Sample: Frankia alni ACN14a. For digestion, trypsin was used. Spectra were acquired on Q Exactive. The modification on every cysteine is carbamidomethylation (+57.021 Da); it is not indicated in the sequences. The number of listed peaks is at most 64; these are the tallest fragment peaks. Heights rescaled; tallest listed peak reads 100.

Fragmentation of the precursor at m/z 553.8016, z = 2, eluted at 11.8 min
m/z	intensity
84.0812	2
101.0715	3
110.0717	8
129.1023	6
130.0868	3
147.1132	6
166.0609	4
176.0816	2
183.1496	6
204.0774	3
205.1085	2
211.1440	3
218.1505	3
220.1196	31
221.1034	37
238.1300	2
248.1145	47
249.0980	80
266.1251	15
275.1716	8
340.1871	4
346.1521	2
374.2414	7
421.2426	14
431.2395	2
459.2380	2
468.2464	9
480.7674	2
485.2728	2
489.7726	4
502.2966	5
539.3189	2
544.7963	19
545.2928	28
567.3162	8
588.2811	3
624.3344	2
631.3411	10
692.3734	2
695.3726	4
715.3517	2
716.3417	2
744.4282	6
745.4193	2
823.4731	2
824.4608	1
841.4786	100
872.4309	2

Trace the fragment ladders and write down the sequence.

The precursor ion (m/z 553.8016, charge 2+) has a neutral mass of 1105.589 Da.

y ions, from the C-terminus, starting at water plus a proton (19.018):
y1 147.1132: +128.0954 = K
y2 218.1505: +71.0373 = A
y3 275.1716: +57.0211 = G
y4 374.2414: +99.0698 = V
y5 502.2966: +128.0552 = Q
y6 631.3411: +129.0445 = E
y7 744.4282: +113.0871 = L/I
y8 841.4786: +97.0504 = P
Step from the final y ion to the whole peptide (MH+): 265.12 = a gap that fits H + Q (order open)

Sequence with mass gaps: [265.12 Da]PLEQVGAK. Each L may be isoleucine.

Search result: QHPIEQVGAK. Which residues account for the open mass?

265.12 Da is QH, whose residues add up to 265.117.
Calculated mass 1105.588 Da; observed 1105.589 Da.

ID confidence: 99%
What each peak is: y1 +K = 147.1132; y2 +A = 218.1505; y3 +G = 275.1716; y4 +V = 374.2414; y5 +Q = 502.2966; y6 +E = 631.3411; y7 +I = 744.4282; y8 +P = 841.4786; y8²⁺ = 421.2426; y9²⁺ +H = 489.7726; b2 +QH = 266.1251; y1-H2O = 129.1023; y1-NH3 = 130.0868; y5-NH3 = 485.2728; y8-H2O = 823.4731; y9-H2O²⁺ = 480.7674; b2-H2O = 248.1145; b2-NH3 = 249.0980; b3-NH3 = 346.1521; b4-NH3 = 459.2380; b5-NH3 = 588.2811; b6-H2O = 715.3517; b6-NH3 = 716.3417; b8-NH3 = 872.4309; a1 = 101.0715; a2 = 238.1300; prec-H2O²⁺ = 544.7963; prec-NH3²⁺ = 545.2928; int PI-CO = 183.1496; int PI = 211.1440; int PIE = 340.1871; int PIEQ = 468.2464; int PIEQV = 567.3162; int PIEQVG = 624.3344; imm(K-NH3) = 84.0812; imm(H) = 110.0717